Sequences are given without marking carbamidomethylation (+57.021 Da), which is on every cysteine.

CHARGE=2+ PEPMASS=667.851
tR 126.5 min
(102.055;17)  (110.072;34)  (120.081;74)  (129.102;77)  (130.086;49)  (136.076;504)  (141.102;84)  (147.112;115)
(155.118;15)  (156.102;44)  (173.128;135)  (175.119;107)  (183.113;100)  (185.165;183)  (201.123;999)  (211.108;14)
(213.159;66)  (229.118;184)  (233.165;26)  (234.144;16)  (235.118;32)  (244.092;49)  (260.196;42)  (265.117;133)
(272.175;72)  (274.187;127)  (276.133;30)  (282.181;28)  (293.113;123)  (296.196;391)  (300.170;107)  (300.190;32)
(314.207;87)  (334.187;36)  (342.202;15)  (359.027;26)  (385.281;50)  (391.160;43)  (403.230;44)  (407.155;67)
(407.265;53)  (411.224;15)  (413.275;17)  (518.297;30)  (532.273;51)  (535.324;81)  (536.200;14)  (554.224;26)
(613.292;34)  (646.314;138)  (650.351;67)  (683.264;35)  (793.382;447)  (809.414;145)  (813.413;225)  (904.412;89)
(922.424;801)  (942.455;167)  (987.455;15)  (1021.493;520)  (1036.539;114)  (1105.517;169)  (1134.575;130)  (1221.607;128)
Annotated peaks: 175.119 (y1 +R); 274.187 (y2 +V); 403.230 (y3 +E); 532.273 (y4 +E); 646.314 (y5 +N); 793.382 (y6 +F); 922.424 (y7 +E); 1021.493 (y8 +V); 1134.575 (y9 +L); 1221.607 (y10 +S); 201.123 (b2 +LS); 314.207 (b3 +L); 413.275 (b4 +V); 904.412 (y7-H2O); 183.113 (b2-H2O); 296.196 (b3-H2O); 173.128 (a2); 385.281 (a4); 185.165 (internal LV-CO); 211.108 (internal VE-H2O); 213.159 (internal LV); 229.118 (internal VE); 244.092 (internal NE); 282.181 (internal SLV-H2O); 300.190 (internal SLV); 342.202 (internal LVE); 391.160 (internal EFN); 102.055 (imm E); 120.081 (imm F)
Best hit: LSLVEFNEEVR
How sure: near certain, 99%
Modified residues: none; Formula: C59H95N15O20; Calculated monoisotopic mass: 1333.6878 Da; Matched intensity: 64%; Precursor neutral mass: 1333.687 Da; Order taken from the database: none

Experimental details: Recorded for this sample: organism: microbial mat metagenome (Epsilon- and Gammaproteobacteria); material: filamentous microbial biofilm; setting: shallow-water marine gas vent, about 3 m depth; extract: total protein, Laemmli buffer and urea, in-gel trypsin digest; method: label-free nanoLC-MS/MS, C18, Q Exactive HF, data-dependent acquisition. The proteins underwent trypsin digestion.